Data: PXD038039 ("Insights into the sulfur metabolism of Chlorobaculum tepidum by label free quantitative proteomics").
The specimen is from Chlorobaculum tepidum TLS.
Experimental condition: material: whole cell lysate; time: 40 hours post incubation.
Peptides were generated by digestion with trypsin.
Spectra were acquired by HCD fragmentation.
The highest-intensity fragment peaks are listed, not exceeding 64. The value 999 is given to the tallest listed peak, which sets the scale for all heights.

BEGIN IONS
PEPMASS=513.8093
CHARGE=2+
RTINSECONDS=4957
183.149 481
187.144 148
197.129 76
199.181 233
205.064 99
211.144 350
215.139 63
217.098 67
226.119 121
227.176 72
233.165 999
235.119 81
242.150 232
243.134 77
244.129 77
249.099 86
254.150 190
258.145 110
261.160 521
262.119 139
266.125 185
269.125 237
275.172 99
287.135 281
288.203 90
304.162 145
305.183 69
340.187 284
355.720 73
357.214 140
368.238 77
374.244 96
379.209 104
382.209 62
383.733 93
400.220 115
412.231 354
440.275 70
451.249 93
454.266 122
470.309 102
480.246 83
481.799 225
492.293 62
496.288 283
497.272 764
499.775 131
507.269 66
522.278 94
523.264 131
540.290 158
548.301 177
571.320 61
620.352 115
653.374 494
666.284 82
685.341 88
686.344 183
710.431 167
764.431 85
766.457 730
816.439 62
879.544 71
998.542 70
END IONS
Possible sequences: {"FLIIQHQK": "99%"}
Modified residues: none
Molecular formula: C49H79N13O11
Calculated monoisotopic mass: 1025.6022 Da
Precursor mass error: +1.8 ppm
Explained intensity: 37%
Protein: Ribosomal protein L11 methyltransferase (prmA, Q8KG70)
Organism: Chlorobaculum tepidum
Order not fixed by the main ion series: Q7-K8
Annotation:
m/z 233.165: a2
m/z 258.145: y2-NH3
m/z 261.160: b2
m/z 275.172: y2
m/z 374.244: b3
m/z 379.209: int IQH
m/z 383.733: y6^2+
m/z 412.231: y3
m/z 440.275: y7^2+
m/z 492.293: int IIQH
m/z 507.269: int IQHQ
m/z 522.278: y4-H2O
m/z 523.264: y4-NH3
m/z 540.290: y4
m/z 653.374: y5
m/z 766.457: y6
m/z 879.544: y7